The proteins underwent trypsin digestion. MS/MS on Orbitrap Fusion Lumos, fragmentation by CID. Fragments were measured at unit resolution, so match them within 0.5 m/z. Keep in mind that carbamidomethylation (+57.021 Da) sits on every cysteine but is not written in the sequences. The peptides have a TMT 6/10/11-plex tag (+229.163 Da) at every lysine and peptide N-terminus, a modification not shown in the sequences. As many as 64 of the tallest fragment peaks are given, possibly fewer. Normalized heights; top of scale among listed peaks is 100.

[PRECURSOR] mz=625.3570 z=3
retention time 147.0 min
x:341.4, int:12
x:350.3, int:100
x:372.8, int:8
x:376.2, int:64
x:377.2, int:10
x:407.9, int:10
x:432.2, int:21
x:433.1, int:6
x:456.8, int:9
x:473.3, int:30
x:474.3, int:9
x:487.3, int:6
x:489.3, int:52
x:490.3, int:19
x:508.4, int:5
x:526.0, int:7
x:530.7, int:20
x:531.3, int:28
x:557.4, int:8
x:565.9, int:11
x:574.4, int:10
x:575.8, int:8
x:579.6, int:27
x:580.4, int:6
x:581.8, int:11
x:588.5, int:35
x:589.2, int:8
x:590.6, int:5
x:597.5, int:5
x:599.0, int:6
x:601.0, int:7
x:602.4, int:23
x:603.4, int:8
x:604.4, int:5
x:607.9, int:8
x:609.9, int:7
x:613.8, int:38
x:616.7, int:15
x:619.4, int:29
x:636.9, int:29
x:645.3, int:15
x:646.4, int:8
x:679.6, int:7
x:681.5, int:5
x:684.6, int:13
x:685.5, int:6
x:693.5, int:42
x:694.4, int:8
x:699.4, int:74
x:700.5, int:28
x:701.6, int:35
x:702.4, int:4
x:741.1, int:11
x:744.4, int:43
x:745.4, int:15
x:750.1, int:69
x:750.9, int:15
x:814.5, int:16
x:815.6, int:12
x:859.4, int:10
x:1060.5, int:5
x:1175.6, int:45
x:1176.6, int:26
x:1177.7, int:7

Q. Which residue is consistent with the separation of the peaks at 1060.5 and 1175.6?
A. Measured gap 115.1 versus residue mass 115.0: a match to aspartate (D).

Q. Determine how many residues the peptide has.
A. A total of 14 residues.

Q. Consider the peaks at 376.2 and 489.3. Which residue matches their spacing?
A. Gap: 113.1 | Match: leucine or isoleucine (L/I) | Residue mass: 113.1

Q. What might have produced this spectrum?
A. SGSLAVDNSDPILK (0.99)

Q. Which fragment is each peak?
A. 350.3 (y4++), 699.4 (y4), 750.1 (b13++), 376.2 (y1), 489.3 (y2), 1175.6 (b10), 744.4 (b6), 693.5 (b12++), 588.5 (b10++), 619.4 (parent-H2O+++), 636.9 (b11++), 700.5 (y4 isotope), 1176.6 (b10 isotope), 602.4 (y3), 530.7 (b9++), 490.3 (y2 isotope), 814.5 (y5), 745.4 (b6 isotope), 645.3 (b5), 565.9 (y8++), 741.1 (b13-H2O++), 407.9 (y5++), 574.4 (b4), 859.4 (b7), 377.2 (y1 isotope), 646.4 (b5 isotope), 603.4 (y3 isotope), 487.3 (b8++), 508.4 (y7++), 681.5 (y4-H2O), 1060.5 (b9)

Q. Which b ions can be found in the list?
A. b4, b5, b6, b7, b8, b9, b10, b11, b12 and b13.

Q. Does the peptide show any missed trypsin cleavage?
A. None.

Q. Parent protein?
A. Glycogen debranching enzyme (Agl, A6HVA9), residues 876 to 889.

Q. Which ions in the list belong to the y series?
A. y1, y2, y3, y4, y5, y7 and y8.